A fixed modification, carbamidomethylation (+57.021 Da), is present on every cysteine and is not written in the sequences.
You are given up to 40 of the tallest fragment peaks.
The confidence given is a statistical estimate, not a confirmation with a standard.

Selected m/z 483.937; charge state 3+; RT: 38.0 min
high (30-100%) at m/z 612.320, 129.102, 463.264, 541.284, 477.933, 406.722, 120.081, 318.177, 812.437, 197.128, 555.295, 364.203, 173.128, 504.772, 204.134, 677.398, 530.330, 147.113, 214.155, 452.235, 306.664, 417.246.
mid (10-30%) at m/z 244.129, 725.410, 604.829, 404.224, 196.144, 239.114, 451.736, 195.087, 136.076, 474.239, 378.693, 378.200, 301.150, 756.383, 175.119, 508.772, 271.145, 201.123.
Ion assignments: {"y_1": 147.11, "y_2": 204.13, "y_3": 318.18, "y_4": 417.25, "y_5": 530.33, "y_6": 677.40, "y_9++": 504.77, "y_10++": 555.30, "y_11++": 604.83, "y_1-H2O": 129.10, "y_3-NH3": 301.15, "b_7-NH3": 756.38, "b_7-H2O++": 378.20, "b_7-NH3++": 378.69, "b_8-H2O++": 451.74, "b_9-NH3++": 508.77, "a_2": 214.16, "prec-H2O+++": 477.93, "internal VT-CO": 173.13, "internal HG": 195.09, "internal VT": 201.12, "internal TH": 239.11, "F immonium": 120.08}
Likeliest peptide: QLVTHGHFLVNGK
Reliability: 99%
Elemental formula: C66H104N20O17; Intensity explained: 54%; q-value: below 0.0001; Order taken from the database: Q1-L2, H5-H7

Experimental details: Sample details: organism: human gut microbiota; material: fecal microbes (stool). The protein sample was treated with trypsin for digestion. MS/MS on Orbitrap Fusion, fragmentation by HCD.